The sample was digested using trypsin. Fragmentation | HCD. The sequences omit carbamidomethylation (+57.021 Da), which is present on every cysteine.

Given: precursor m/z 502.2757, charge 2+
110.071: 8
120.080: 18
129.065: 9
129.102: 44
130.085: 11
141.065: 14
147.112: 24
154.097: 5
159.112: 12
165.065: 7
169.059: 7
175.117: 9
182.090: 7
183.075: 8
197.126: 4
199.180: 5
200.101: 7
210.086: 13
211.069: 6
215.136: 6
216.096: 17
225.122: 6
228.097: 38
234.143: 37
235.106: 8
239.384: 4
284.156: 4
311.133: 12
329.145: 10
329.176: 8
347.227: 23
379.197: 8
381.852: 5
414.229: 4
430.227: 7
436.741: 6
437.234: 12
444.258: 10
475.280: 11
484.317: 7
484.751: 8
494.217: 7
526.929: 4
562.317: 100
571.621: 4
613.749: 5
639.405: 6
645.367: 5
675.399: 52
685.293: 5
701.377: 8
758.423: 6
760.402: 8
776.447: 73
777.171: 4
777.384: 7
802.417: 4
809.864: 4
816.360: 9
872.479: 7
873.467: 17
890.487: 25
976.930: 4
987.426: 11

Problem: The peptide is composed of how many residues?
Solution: Residues: 9.

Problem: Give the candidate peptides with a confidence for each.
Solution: [+42.0106]-ANTLSQLSK (99%)

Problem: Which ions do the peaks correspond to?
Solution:
y1-H2O 129.102
y1-NH3 130.085
y1 147.112
int TL-H2O 197.126
a2 200.101
b2-H2O 210.086
b2-NH3 211.069
int TL 215.136
int NT 216.096
b2 228.097
y2 234.143
b3-H2O 311.133
b3 329.145
y3 347.227
int TLSQ 430.227
y8-H2O++ 436.741
y8-NH3++ 437.234
y4 475.280
y5 562.317
y6 675.399
y7 776.447
y8-H2O 872.479
y8-NH3 873.467
y8 890.487

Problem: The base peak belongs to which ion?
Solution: m/z 562.317, ion y5, the last 5 residues (SQLSK), charge 1+.

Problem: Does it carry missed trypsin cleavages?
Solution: There are none.